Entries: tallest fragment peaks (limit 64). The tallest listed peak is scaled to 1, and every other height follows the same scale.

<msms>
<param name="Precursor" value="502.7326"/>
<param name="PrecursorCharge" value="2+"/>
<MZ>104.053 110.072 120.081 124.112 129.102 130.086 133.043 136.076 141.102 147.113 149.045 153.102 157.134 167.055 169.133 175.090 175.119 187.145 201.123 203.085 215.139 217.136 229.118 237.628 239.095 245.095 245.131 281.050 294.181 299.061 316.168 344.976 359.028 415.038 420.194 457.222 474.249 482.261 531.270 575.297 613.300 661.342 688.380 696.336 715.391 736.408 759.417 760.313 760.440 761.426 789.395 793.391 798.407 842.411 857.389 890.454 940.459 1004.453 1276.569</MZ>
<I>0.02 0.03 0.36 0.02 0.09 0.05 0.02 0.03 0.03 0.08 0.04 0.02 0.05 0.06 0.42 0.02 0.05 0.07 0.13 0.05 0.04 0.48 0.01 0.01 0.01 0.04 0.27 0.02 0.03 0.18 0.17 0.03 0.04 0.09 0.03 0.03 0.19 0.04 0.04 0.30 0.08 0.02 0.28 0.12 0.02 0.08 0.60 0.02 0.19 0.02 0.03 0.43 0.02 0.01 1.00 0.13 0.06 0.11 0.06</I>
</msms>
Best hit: FPM[Oxidation]MSTFK (confidence 0.95)
Mods: oxidation on M3
Chemical formula: C46H69N9O12S2
Calculated monoisotopic mass: 1003.4507 Da
Explained intensity: 46%
Backbone bonds with an ion: 6 of 7
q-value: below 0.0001
Source protein: Beta-lactamase (blaTEM-1, Q4AE67)
Taxon: Escherichia coli
Order not fixed by the main ion series: S5-T6
Annotation:
- 104.053: Imm-M
- 120.081: Imm-F
- 129.102: y1-H2O
- 130.086: y1-NH3
- 147.113: y1
- 217.136: a2
- 245.131: b2
- 294.181: y2
- 420.194: y7-H2O 2+
- 482.261: y4
- 613.300: y5
- 696.336: y6-CH4SO
- 793.391: y7-CH4SO
- 857.389: y7
- 1004.453: prec

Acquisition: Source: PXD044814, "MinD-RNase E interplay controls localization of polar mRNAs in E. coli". Sample origin: Escherichia coli. The study asks which proteins localize E. coli mRNAs to the cell poles. Polar transcripts tagged with MS2 binding sites, or an untagged binding-site control, were expressed in a minicell-producing strain. Proteins bound to MS2-GFP were pulled down from purified minicells with anti-GFP and identified by LC-MS/MS. Sample conditions: strain: chi1488 (minicell-producing); material: minicells (cell poles); extract: anti-GFP pull-down of MS2-GFP-bound RNA, on-bead tryptic digest. Enzyme: trypsin. Mass spectrometer used: Q Exactive Plus. Note that fragments of known charge are reported as if singly charged.